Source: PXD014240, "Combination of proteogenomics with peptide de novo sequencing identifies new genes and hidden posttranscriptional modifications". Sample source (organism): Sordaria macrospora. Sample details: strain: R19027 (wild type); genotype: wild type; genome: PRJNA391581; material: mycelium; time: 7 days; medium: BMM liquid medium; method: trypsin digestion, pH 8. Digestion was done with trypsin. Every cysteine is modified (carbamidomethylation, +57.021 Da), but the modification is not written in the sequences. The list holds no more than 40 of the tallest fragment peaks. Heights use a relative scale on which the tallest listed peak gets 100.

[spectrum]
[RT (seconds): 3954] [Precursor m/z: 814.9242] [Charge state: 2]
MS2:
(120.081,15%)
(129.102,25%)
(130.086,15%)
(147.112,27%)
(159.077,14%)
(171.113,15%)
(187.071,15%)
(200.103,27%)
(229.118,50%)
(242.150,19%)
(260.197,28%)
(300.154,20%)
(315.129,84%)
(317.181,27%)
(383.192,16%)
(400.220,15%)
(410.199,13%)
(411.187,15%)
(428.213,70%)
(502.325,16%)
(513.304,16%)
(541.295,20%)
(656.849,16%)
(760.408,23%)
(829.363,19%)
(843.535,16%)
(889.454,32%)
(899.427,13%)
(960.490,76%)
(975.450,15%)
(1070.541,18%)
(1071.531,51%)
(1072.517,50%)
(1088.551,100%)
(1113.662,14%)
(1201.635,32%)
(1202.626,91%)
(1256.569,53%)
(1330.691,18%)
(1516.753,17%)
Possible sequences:
1. IDAQIQAEEEEILK (0.99)
Chemical formula: C70H117N17O27
Theoretical neutral mass: 1627.8305 Da
Mass error: +2.1 ppm
Explained intensity: 72%
Cleavages seen: 11 of 13
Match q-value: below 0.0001
From protein: Uncharacterized protein (SMACR_05766, A0A8S8ZQQ4)
Position in protein: 122-135
Protein's organism: Sordaria macrospora
Order not shown by the fragments: I1-D2
Interpreted peaks:
y1-H2O	129.102
y1-NH3	130.086
y1	147.112
DA-CO internal	159.077
DA internal	187.071
AQ internal	200.103
b2	229.118
QI internal	242.150
y2	260.197
b3	300.154
DAQ internal	315.129
a4	400.220
b4-H2O	410.199
b4-NH3	411.187
b4	428.213
y4	502.325
a5	513.304
b5	541.295
y6	760.408
y7	889.454
y8	960.490
y9-H2O	1070.541
y9-NH3	1071.531
y9	1088.551
y10	1201.635
b11	1256.569